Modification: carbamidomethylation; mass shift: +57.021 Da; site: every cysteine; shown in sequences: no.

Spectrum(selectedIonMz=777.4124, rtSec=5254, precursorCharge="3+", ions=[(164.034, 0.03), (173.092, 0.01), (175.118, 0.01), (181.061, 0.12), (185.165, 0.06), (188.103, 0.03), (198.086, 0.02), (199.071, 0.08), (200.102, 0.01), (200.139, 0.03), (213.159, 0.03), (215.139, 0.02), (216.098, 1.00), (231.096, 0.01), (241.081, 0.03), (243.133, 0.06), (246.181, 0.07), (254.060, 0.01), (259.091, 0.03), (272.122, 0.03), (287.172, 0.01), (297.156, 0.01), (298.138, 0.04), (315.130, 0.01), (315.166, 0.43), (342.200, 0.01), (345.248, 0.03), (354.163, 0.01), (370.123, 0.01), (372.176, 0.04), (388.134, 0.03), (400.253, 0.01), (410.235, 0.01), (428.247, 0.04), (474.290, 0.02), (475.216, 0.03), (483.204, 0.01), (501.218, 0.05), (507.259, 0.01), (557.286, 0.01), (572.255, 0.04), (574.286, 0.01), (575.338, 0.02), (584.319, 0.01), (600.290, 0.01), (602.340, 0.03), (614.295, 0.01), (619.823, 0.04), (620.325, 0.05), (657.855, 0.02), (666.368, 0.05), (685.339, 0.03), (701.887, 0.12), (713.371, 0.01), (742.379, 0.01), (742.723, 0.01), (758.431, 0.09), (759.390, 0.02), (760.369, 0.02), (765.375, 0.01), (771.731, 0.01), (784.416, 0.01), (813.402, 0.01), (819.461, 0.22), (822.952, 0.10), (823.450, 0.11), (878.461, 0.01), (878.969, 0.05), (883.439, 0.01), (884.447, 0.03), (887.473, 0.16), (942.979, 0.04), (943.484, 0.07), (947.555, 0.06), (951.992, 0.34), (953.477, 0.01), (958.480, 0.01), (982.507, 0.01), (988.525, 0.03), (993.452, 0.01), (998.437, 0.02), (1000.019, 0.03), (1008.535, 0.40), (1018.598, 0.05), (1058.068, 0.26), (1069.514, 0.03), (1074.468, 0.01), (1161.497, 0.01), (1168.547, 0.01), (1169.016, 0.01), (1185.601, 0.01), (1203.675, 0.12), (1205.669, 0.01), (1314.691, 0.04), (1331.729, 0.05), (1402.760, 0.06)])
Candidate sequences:
#1 SQVIEEELAQGQAKPFTEVVK | 0.99
PTMs: none; Chemical formula: C103H168N26O35; Precursor error: -0.5 ppm; Explained intensity: 86%; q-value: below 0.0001; Protein match: alanine transaminase (NEMVEDRAFT_v1g235651, A7SLG7); Location: 39-59; Taxon: Nematostella vectensis; Measured neutral mass: 2329.215 Da; Order taken from the database: S1-Q2, G11-Q12, P15-F16, V20-K21
Matched peaks: internal-VI-CO = 185.165, a2 = 188.103, b2-H2O = 198.086, b2-NH3 = 199.071, internal-AQ = 200.102, internal-AK = 200.139, internal-VI = 213.159, internal-IE-CO = 215.139, b2 = 216.098, internal-TE = 231.096, internal-EE-H2O = 241.081, internal-IE = 243.133, y2 = 246.181, internal-EE = 259.091, a3 = 287.172, b3-H2O = 297.156, b3-NH3 = 298.138, b3 = 315.166, internal-VIE = 342.200, y3 = 345.248, internal-IEE-H2O = 354.163, internal-EEE-H2O = 370.123, internal-IEE = 372.176, internal-EEE = 388.134, a4 = 400.253, y7++ = 410.235, b4 = 428.247, y4 = 474.290, internal-PFTE = 475.216, internal-IEEE = 501.218, b5 = 557.286, internal-PFTEV = 574.286, y5 = 575.338, y11++ = 602.340, y12-NH3++ = 657.855, y12++ = 666.368, y13++ = 701.887, y14++ = 758.431, prec-NH3+++ = 771.731, y7 = 819.461, y15++ = 822.952, y15++ isotope = 823.450, y16-NH3++ = 878.969, y16++ = 887.473, y17-H2O++ = 942.979, y17-NH3++ = 943.484, y8 = 947.555, y17++ = 951.992, y18-NH3++ = 1000.019, y18++ = 1008.535, y9 = 1018.598, y19++ = 1058.068, y11 = 1203.675, y12-NH3 = 1314.691, y12 = 1331.729, y13 = 1402.760

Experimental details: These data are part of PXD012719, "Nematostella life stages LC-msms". The sample material stems from Nematostella vectensis. The proteins underwent trypsin digestion. The fragmentation method was HCD, and the measurements were made on Q Exactive.